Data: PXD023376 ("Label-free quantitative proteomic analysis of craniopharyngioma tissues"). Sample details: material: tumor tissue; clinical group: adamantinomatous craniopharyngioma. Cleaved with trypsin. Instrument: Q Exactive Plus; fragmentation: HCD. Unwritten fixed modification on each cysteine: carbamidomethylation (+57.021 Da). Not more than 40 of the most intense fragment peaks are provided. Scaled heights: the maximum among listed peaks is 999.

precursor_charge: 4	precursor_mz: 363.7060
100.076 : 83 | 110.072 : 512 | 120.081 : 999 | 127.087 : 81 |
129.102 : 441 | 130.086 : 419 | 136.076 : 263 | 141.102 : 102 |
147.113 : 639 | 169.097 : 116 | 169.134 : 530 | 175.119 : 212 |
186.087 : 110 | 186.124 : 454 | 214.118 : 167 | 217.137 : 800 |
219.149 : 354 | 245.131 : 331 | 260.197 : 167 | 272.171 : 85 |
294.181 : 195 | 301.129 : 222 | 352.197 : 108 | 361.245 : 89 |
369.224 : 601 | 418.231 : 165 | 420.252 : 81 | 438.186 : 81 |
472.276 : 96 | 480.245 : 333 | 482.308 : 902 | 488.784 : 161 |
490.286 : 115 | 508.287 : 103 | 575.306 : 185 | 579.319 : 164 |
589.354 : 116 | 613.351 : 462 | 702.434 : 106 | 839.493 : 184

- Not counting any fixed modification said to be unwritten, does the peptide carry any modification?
  The answer is no.

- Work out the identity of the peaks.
  110.072 → immonium H
129.102 → y1-H2O+
130.086 → y1-NH3+
136.076 → immonium Y
147.113 → y1+
186.124 → a2+
214.118 → b2+
260.197 → y2+
361.245 → y3+
420.252 → y7++
438.186 → YHH internal
472.276 → y4-H2O+
488.784 → y8++
490.286 → y4+
589.354 → y5+
702.434 → y6+
839.493 → y7+

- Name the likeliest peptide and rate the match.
  VNVYHHLVETLK
Posterior probability: 99%

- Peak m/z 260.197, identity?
  For m/z 260.197, the assignment is y2+: the last 2 residues (LK), charge 1+.

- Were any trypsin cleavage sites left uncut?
  There are none.

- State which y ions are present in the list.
  y1, y2, y3, y4, y5, y6, y7 and y8.